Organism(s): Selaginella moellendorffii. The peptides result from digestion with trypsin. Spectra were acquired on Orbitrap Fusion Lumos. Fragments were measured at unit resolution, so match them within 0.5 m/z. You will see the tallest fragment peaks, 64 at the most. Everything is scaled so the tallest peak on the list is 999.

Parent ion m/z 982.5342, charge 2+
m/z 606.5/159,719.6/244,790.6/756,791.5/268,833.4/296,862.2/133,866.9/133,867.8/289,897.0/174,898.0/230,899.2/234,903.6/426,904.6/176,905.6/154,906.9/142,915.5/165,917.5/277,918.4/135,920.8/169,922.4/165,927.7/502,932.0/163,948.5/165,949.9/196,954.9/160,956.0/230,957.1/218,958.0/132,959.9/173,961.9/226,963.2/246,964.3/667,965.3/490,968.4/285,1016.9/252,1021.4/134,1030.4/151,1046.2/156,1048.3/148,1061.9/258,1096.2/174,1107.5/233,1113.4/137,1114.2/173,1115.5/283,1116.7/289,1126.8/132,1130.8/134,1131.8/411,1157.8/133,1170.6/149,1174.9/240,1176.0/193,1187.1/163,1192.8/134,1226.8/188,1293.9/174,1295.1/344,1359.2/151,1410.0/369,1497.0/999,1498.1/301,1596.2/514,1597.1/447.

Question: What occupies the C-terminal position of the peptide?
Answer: Lysine (K)

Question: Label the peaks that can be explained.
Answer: 606.5 y(6) | 719.6 y(7) +L | 790.6 y(8) +A | 903.6 y(9) +L | 1016.9 y(10) +L | 1131.8 y(11) +D | 1295.1 y(12) +Y | 1410.0 y(13) +D | 1497.0 y(14) +S | 1596.2 y(15) +V | 948.5 b(9) | 1061.9 b(10) +L | 1174.9 b(11) +L | 1359.2 b(13) +AL | 791.5 y(8) isotope | 904.6 y(9) isotope | 1176.0 b(11) isotope | 1498.1 y(14) isotope | 1597.1 y(15) isotope

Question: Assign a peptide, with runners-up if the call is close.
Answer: LVGVVSDYDLLALDSISGK
Probability correct: 99%
Close rivals: -

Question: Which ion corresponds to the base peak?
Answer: The peak at m/z 1497.0 is the ion y(14), which here means the last 14 residues (SDYDLLALDSISGK), charge 1+.

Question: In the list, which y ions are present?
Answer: y6, y7, y8, y9, y10, y11, y12, y13, y14 and y15.

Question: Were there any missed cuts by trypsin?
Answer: Missed cleavages: none.

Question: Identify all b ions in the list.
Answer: b9, b10, b11 and b13.